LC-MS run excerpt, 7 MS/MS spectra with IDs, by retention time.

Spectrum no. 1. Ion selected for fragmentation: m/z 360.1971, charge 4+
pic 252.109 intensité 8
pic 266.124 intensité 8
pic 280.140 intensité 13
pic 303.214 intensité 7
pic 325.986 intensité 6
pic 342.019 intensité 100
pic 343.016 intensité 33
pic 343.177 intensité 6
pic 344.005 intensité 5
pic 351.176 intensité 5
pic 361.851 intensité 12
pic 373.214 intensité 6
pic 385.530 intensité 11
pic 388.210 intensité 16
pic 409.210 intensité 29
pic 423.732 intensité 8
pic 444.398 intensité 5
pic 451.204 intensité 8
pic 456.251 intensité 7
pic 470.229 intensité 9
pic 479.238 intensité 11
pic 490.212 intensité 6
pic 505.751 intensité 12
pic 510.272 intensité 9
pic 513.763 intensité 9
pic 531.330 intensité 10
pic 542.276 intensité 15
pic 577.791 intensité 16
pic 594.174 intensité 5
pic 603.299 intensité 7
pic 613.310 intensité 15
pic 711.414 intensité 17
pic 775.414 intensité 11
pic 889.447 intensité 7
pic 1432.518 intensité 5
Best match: LVAAGHNPM[+15.9949]DIKR
Assignment confidence: almost certain
Could also be: -
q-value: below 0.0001 | Organism: Myxococcus xanthus
Ion assignments: 266.124 int(AGH); 303.214 y2; 361.851 y9 3+; 385.530 y10 3+; 388.210 y6 2+; 409.210 y11 3+; 510.272 y9-CH4SO 2+; 513.763 y8 2+; 531.330 y4; 542.276 y9 2+; 577.791 y10 2+; 613.310 y11 2+; 711.414 y6-CH4SO; 775.414 y6

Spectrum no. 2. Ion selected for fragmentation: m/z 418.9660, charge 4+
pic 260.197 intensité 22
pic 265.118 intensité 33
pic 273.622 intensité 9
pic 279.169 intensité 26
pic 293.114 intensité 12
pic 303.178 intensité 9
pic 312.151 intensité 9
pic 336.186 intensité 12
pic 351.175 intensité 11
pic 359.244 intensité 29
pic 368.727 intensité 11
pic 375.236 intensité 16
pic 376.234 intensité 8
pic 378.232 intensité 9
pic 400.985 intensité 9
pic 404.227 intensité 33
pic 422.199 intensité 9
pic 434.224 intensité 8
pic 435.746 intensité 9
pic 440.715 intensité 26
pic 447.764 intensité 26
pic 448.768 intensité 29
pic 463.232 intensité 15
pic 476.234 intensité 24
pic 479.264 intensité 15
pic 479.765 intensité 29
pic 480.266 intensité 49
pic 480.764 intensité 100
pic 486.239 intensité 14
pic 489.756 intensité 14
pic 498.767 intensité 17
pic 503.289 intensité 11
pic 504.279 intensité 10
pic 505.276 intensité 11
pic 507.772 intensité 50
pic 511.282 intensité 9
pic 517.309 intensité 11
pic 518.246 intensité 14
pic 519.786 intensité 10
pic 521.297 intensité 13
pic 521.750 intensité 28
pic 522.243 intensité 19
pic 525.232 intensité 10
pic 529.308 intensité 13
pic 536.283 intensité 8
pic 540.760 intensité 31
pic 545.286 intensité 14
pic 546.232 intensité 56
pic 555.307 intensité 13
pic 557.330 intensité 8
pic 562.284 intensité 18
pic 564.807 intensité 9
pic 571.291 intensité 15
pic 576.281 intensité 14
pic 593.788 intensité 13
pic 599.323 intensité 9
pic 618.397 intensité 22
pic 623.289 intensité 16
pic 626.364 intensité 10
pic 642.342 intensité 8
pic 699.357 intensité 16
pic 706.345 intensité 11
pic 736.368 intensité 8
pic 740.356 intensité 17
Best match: MREELGSDHPFVKK
Assignment confidence: highly likely
Could also be: -
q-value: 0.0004 | Organism: Myxococcus xanthus
Ion assignments: 273.622 b4 2+; 378.232 y6 2+; 435.746 y7 2+; 479.264 y8 2+; 498.767 y9-H2O 2+; 507.772 y9 2+; 546.232 b4; 555.307 y10-H2O 2+; 618.397 y5

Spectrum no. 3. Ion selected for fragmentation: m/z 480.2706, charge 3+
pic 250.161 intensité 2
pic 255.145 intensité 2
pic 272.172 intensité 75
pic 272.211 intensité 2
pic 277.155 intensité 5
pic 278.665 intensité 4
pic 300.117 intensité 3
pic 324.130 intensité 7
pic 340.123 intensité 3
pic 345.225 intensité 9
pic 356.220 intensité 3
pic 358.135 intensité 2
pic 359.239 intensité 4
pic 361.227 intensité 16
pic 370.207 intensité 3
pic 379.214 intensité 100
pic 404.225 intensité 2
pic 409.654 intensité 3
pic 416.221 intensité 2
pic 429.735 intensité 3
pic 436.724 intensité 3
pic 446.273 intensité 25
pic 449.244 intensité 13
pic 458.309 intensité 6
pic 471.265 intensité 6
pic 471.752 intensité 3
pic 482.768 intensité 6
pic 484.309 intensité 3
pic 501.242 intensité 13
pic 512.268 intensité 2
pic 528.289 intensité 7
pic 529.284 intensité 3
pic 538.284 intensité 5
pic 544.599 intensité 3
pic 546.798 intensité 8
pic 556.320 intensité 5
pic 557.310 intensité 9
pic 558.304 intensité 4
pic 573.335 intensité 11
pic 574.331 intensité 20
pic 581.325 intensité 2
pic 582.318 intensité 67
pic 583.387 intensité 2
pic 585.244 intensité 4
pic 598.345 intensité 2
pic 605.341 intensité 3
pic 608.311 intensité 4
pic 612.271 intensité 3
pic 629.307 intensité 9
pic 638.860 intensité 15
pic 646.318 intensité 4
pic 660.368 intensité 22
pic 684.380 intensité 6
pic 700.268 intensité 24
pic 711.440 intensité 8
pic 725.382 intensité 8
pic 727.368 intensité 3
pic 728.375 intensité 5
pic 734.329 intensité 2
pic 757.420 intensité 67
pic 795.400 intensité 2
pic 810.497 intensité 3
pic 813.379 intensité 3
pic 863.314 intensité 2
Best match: LKEIVQVQGGDPR
Assignment confidence: almost certain
Could also be: -
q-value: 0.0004 | Organism: Myxococcus xanthus
Ion assignments: 255.145 y2-NH3; 272.172 y2; 356.220 b6 2+; 484.309 b4; 501.242 y5; 583.387 b5; 612.271 y6-NH3; 629.307 y6; 711.440 b6; 728.375 y7; 810.497 b7

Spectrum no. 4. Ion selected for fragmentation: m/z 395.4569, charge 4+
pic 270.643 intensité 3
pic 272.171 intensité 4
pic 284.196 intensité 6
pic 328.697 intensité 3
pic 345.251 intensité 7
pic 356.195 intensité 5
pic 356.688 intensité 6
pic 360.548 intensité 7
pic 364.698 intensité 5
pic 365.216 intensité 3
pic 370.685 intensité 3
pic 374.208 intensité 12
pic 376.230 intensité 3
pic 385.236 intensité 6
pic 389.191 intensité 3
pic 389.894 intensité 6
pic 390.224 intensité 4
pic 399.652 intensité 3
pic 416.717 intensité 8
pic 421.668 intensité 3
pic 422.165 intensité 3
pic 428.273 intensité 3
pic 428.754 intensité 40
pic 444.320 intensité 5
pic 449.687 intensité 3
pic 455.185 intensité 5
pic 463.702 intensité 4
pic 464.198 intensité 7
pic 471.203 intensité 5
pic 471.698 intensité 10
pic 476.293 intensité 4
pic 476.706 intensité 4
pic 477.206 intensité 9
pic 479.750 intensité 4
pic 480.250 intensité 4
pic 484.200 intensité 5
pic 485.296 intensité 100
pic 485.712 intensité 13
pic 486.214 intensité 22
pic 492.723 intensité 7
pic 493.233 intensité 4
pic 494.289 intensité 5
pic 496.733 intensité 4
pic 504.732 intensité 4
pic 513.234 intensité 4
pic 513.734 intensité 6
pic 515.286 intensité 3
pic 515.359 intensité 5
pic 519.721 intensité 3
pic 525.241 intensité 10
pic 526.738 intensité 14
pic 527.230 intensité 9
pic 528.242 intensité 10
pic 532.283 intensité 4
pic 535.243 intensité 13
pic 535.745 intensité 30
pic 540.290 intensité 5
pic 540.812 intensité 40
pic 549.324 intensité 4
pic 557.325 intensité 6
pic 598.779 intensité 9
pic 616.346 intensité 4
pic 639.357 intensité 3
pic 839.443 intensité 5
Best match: VIAVFGC[+57.0215]GGDRDKGK
Assignment confidence: highly likely
Could also be: -
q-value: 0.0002 | Organism: Myxococcus xanthus
Ion assignments: 284.196 b3; 416.717 y8 2+; 496.733 y9 2+; 525.241 y10 2+; 598.779 y11 2+

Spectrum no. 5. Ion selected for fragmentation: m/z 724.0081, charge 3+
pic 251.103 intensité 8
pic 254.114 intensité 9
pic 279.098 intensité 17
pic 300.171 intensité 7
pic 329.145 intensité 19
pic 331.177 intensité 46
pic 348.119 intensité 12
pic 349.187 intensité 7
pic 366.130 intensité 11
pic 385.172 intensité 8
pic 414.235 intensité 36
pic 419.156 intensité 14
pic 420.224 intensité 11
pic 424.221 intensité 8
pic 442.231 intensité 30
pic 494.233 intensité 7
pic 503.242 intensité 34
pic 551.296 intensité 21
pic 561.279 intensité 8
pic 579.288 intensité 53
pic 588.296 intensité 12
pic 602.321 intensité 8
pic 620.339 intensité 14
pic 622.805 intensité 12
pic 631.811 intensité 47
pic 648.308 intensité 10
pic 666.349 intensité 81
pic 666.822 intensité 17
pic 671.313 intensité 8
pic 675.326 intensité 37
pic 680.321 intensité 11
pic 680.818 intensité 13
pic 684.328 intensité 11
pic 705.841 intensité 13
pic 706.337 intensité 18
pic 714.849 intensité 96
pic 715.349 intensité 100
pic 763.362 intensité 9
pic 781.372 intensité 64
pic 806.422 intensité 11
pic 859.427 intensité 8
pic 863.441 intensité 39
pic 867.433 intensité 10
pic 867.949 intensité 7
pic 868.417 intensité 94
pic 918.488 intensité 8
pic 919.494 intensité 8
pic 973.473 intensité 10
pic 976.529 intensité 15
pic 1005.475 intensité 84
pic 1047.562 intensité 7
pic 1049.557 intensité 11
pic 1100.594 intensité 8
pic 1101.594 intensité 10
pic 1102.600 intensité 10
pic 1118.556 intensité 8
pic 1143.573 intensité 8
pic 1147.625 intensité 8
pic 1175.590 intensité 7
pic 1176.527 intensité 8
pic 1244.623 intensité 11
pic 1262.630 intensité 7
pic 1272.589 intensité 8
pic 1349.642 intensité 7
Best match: [-17.0265]-QAEGLGQQMTGLNEQLEQGR
Assignment confidence: highly likely
Could also be: -
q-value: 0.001 | Organism: Myxococcus xanthus
Ion assignments: 602.321 y5; 622.805 y11 2+; 859.427 y7; 973.473 y8; 1143.573 y10; 1244.623 y11

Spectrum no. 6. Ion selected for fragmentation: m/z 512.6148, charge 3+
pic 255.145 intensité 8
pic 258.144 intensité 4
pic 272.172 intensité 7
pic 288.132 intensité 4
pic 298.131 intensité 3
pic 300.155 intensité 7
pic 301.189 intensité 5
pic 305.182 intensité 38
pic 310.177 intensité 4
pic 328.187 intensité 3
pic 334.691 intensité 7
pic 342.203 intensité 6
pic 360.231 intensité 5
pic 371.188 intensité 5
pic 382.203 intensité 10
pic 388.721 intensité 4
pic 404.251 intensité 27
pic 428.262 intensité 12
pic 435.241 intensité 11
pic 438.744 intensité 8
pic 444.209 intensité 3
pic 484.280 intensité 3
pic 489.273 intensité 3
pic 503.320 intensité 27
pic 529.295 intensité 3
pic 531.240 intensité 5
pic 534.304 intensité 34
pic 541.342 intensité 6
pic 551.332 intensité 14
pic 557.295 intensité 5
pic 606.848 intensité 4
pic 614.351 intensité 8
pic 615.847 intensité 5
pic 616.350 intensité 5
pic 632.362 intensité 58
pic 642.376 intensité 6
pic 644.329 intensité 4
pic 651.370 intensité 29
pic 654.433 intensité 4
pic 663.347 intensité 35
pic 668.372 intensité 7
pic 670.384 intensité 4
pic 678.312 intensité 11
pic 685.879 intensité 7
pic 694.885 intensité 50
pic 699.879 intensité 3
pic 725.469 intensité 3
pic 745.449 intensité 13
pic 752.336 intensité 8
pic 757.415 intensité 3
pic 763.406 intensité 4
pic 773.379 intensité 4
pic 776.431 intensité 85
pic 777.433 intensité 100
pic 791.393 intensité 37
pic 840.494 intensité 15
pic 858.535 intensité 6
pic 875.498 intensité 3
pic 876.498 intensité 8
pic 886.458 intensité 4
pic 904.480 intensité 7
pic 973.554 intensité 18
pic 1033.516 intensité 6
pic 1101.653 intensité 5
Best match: FSAEKDLIEVVASK
Assignment confidence: almost certain
Could also be: -
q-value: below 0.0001 | Organism: Myxococcus xanthus
Ion assignments: 258.144 int(EK); 288.132 b3-H2O; 305.182 y3; 310.177 int(EVV-H2O); 328.187 int(EVV); 342.203 int(DLI); 404.251 y4; 444.209 int(AEKD); 503.320 y5; 551.332 y10 2+; 606.848 y11-H2O 2+; 614.351 y6-H2O; 615.847 y11 2+; 616.350 y11 2+ isotope; 632.362 y6; 651.370 y12 2+; 678.312 b6; 685.879 y13-H2O 2+; 694.885 y13 2+; 745.449 y7; 773.379 b7-H2O; 791.393 b7; 858.535 y8; 904.480 b8; 973.554 y9; 1033.516 b9; 1101.653 y10
Likely co-fragmented peptide: FVLEVYPR (2+, m/z 511.79): 272.172 y2; 360.231 b3; 489.273 b4; 534.304 y4; 663.347 y5; 776.431 y6; 875.498 y7

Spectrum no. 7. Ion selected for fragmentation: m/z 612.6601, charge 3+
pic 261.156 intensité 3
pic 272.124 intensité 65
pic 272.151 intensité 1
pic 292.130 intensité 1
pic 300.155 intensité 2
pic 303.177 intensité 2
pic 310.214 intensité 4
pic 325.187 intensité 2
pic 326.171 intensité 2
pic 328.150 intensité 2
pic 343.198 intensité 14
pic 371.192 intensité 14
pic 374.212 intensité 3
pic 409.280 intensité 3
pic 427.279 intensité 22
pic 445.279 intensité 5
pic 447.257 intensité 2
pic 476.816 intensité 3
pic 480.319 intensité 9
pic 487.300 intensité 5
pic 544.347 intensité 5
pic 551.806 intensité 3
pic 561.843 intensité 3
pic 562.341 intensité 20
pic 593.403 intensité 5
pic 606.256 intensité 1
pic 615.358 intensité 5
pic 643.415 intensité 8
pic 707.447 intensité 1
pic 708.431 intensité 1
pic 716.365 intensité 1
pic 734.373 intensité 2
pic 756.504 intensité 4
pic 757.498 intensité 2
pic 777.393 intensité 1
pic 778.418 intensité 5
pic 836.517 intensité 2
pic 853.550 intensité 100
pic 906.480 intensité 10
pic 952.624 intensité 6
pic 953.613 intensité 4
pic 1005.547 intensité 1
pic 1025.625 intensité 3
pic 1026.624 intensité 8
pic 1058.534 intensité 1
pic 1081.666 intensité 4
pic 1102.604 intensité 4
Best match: FVLSTGEPVGAYQIAQR
Assignment confidence: highly likely
Could also be: -
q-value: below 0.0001
Ion assignments: 303.177 y2; 374.212 y3; 447.257 b4; 487.300 y4; 551.806 y10 2+; 615.358 y5; 716.365 b7-H2O; 734.373 b7; 778.418 y6; 906.480 y8; 1005.547 y9; 1058.534 b11; 1102.604 y10
Likely co-fragmented peptide: AAEVPIVVAINK (2+, m/z 612.37): 261.156 y2; 272.124 b3; 371.192 b4; 445.279 y4; 544.347 y5; 643.415 y6; 756.504 y7; 853.550 y8; 952.624 y9; 1081.666 y10

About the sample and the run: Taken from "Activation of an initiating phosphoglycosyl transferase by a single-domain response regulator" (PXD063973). The sample comes from Myxococcus xanthus DK 1622. Cells grown exponentially in 1% CTT broth; whole-cell SLS lysis, trypsin digest and DIA, or biotin labelling, streptavidin pull-down and on-bead digest with DDA; nanoLC C18, Orbitrap Exploris 480, HCD. The sample: strain: DK1622 background; material: cells. Protein cleavage by trypsin. MS/MS on Orbitrap Exploris 480, fragmentation by HCD.